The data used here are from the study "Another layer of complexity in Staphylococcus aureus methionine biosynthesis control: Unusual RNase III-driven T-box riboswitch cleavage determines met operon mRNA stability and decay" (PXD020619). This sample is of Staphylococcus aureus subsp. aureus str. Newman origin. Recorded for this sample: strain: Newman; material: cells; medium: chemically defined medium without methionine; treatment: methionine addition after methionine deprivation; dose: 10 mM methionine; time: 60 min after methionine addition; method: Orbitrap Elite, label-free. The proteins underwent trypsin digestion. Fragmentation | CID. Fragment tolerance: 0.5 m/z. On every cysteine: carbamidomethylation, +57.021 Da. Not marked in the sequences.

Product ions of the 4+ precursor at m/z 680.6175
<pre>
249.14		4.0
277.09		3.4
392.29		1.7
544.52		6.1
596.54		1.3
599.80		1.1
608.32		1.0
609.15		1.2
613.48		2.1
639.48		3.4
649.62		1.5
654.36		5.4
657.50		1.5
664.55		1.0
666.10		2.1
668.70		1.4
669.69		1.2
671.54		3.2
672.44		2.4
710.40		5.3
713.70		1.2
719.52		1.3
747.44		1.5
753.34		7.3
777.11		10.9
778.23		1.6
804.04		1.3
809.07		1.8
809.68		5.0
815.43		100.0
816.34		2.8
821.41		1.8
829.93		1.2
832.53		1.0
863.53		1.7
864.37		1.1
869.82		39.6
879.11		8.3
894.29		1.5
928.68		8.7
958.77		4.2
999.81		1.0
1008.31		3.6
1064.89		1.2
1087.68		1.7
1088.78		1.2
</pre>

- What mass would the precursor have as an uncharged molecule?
  Evaluating 4 × (m/z − 1.00728) gives 2718.441 Da.

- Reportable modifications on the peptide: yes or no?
  No, there is none to report.

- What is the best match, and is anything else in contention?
  * IYDAELVETNKINEPGTIIETTKK, 99%

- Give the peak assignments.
  a2 (249.14), b2 (277.09), y10(2+) (544.52), y12(2+) (666.10), y19(3+) (710.40), y20(3+) (753.34), y21(3+) (777.11), y22(3+) (815.43), y23(3+) (869.82), y17(2+) (958.77), y18(2+) (1008.31)

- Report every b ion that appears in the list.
  b2.

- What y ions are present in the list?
  y10, y12, y17, y18, y19, y20, y21, y22 and y23.